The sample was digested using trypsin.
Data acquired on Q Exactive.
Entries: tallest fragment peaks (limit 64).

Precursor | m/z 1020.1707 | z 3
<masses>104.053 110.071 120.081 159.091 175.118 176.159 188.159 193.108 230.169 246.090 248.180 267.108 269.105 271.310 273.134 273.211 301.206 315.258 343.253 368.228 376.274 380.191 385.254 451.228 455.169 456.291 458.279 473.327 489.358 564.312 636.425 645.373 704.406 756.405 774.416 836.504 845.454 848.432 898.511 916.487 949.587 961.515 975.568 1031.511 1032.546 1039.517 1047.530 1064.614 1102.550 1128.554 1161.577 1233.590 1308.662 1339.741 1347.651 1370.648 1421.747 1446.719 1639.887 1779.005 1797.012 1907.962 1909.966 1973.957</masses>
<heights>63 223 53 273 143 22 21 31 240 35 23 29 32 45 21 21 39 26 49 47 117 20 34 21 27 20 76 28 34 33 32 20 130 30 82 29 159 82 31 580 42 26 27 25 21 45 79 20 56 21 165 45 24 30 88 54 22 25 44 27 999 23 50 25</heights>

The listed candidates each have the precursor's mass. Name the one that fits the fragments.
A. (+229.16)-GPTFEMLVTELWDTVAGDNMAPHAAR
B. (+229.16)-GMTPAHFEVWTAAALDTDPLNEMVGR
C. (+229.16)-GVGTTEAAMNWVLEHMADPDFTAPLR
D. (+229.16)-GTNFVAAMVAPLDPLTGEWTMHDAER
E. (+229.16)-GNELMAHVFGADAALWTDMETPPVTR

C.

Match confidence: confident
Peak identities:
916.487 b8
159.091 imm W
230.169 tag ion
110.071 imm H
1161.577 b10
845.454 b7
175.118 y1
704.406 y6
1347.651 b11
774.416 b6
1047.530 b9
104.053 imm M
1102.550 y10
1370.648 y12
120.081 imm F
368.228 y3-NH3
1233.590 y11
246.090 int. MN
385.254 y3
269.105 int. HM
756.405 b6-H2O
267.108 int. EH
455.169 int. HMAD
1031.511 y9
1446.719 b12
456.291 y4
645.373 b5
380.191 int. LEH